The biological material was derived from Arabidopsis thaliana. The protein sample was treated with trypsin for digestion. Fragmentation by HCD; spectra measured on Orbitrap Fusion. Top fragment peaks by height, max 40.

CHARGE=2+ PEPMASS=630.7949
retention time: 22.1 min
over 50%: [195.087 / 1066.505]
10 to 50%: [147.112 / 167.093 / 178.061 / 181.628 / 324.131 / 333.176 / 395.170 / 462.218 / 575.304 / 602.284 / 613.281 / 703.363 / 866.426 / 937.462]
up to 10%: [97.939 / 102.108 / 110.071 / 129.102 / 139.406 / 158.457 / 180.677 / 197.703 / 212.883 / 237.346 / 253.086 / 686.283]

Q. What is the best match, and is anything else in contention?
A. GHEAYQLEGEK, 0.99

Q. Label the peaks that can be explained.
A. 110.071 is imm(H) | 129.102 is y1-H2O | 147.112 is y1 | 167.093 is a2 | 195.087 is b2 | 324.131 is b3 | 333.176 is y3 | 395.170 is b4 | 462.218 is y4 | 575.304 is y5 | 602.284 is y10++ | 686.283 is b6 | 703.363 is y6 | 866.426 is y7 | 937.462 is y8 | 1066.505 is y9

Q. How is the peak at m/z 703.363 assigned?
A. At m/z 703.363 the ion is y6, which denotes the last 6 residues (QLEGEK), charge 1+.